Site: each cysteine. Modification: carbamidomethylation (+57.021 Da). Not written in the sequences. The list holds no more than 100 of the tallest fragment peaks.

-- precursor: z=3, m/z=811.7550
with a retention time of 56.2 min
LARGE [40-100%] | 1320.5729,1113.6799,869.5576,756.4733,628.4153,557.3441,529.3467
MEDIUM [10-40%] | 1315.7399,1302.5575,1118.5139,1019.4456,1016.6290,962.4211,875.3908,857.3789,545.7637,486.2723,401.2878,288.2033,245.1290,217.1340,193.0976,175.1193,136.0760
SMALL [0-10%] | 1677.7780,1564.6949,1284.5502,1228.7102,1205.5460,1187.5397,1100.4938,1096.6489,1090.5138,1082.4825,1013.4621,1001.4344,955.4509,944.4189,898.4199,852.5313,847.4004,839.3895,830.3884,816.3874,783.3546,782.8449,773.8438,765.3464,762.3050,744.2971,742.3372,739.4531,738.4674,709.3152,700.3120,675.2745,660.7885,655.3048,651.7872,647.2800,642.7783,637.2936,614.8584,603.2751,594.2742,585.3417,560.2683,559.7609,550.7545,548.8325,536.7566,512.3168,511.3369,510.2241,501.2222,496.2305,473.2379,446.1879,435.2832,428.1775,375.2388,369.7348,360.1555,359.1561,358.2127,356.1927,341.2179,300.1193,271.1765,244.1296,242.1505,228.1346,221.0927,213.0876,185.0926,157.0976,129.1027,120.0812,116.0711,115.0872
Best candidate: GYSTEHSISGVSDPFLQVQILR
Probability correct: 99%
Modifications: none
Mass error: +3.9 ppm
Bond coverage: 17 of 21
Stretches of unproven order: G1-Y2, S3-H6
Peak annotations: 120.0812 -> Imm-F, 129.1027 -> GV-CO internal, 136.0760 -> Imm-Y, 157.0976 -> GV internal, 175.1193 -> y1, 185.0926 -> DP-CO internal, 193.0976 -> a2, 213.0876 -> DP internal, 217.1340 -> PF-CO internal, 221.0927 -> b2, 228.1346 -> QV internal, 242.1505 -> LQ internal, 244.1296 -> SGV internal, 245.1290 -> PF internal, 271.1765 -> y2-NH3, 288.2033 -> y2, 300.1193 -> SDP internal, 341.2179 -> LQV internal, 356.1927 -> QVQ internal, 358.2127 -> PFL internal, 359.1561 -> GVSD internal, 360.1555 -> DPF internal, 401.2878 -> y3, 435.2832 -> y7++, 473.2379 -> DPFL internal, 486.2723 -> PFLQ internal, 501.2222 -> b10-H2O++, 510.2241 -> b10++, 511.3369 -> y4-H2O, 512.3168 -> y4-NH3, 529.3467 -> y4, 548.8325 -> y9-NH3++, 550.7545 -> b11-H2O++, 557.3441 -> y9++, 559.7609 -> b11++, 585.3417 -> PFLQV internal, 594.2742 -> b12-H2O++, 603.2751 -> b12++, 614.8584 -> y10++, 628.4153 -> y5, 647.2800 -> a6, 651.7872 -> b13-H2O++, 660.7885 -> b13++, 675.2745 -> b6, 700.3120 -> b14-H2O++, 709.3152 -> b14++, 739.4531 -> y6-NH3, 744.2971 -> b7-H2O, 756.4733 -> y6, 762.3050 -> b7, 773.8438 -> b15-H2O++, 782.8449 -> b15++, 830.3884 -> b16-H2O++, 839.3895 -> b16++, 847.4004 -> a8, 852.5313 -> y7-NH3, 857.3789 -> b8-H2O, 869.5576 -> y7, 875.3908 -> b8, 944.4189 -> b9-H2O, 962.4211 -> b9, 1001.4344 -> b10-H2O, 1016.6290 -> y8, 1019.4456 -> b10, 1090.5138 -> a11, 1096.6489 -> y9-NH3, 1100.4938 -> b11-H2O, 1113.6799 -> y9, 1118.5139 -> b11, 1187.5397 -> b12-H2O, 1205.5460 -> b12, 1228.7102 -> y10, 1302.5575 -> b13-H2O, 1315.7399 -> y11, 1320.5729 -> b13, 1564.6949 -> b15, 1677.7780 -> b16

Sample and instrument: In terms of species, the sample is from Homo sapiens. Ion dissociation was performed by HCD.